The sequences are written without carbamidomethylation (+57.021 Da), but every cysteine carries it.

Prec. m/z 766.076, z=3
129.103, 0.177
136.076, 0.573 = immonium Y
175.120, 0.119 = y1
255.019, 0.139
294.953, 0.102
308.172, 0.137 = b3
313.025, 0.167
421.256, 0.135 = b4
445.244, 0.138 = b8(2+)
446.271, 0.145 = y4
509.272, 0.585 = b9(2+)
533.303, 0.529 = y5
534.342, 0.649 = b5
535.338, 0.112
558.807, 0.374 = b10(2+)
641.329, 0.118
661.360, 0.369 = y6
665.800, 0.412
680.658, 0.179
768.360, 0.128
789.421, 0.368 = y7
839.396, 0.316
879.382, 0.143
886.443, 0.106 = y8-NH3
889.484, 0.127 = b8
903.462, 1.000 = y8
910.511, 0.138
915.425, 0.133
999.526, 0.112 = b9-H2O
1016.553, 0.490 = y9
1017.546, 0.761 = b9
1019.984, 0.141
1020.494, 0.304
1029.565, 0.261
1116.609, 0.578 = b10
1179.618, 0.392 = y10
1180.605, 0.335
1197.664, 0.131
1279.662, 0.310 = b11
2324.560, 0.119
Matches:
* IGHLLPEEQVYLNQQSGTIR as its M+1 isotope: 0.90
Theoretical neutral mass: 2294.2019 Da; Taxon: Homo sapiens; Residues the ladder does not order: I1-H3, P6-E8, G17-I19

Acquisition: The biological material was derived from Homo sapiens. Protein cleavage by trypsin. Spectra were acquired by HCD fragmentation.